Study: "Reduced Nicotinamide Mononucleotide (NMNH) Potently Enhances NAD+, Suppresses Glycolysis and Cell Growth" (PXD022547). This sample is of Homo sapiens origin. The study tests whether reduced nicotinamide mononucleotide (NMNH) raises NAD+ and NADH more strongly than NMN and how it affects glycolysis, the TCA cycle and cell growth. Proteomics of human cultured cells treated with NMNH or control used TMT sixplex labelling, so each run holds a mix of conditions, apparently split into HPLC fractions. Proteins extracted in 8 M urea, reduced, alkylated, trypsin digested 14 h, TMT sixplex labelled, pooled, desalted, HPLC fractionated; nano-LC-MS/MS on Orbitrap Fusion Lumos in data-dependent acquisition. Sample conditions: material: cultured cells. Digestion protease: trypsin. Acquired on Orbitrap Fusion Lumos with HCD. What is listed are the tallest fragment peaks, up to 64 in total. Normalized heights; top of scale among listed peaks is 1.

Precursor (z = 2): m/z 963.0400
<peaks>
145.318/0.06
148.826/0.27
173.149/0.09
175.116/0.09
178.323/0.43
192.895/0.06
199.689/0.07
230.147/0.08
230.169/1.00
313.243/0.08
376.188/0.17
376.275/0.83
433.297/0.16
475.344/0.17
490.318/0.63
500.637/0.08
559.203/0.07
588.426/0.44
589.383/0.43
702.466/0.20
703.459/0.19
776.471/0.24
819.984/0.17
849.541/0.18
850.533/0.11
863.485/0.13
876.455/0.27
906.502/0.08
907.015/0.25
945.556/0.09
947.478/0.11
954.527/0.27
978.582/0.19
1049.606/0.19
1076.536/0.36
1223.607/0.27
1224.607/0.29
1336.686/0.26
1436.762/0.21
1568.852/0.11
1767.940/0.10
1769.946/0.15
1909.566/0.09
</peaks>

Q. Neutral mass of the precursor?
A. 1924.065 Da, obtained as 2 × (m/z − 1.00728).

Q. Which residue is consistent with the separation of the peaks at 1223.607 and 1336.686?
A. The interval measures 113.079 and matches leucine or isoleucine (L/I), residue mass 113.084.

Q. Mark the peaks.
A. 376.275: y1; 433.297: y2; 490.318: y3; 589.383: y4; 702.466: y5; 849.541: y6; 978.582: y7; 1049.606: y8; 906.502: y14++; 876.455: b7; 947.478: b8; 1076.536: b9; 1223.607: b10; 1336.686: b11; 954.527: prec-NH3++; 230.169: whole tag; 1224.607: b10 isotope

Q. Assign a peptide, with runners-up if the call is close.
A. {"(ac)-ASSSGSK(tmt)AEFIVGGK(tmt)": "secure, 99%"}

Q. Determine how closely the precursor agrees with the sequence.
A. -0.9 ppm, based on a calculated m/z of 963.0408.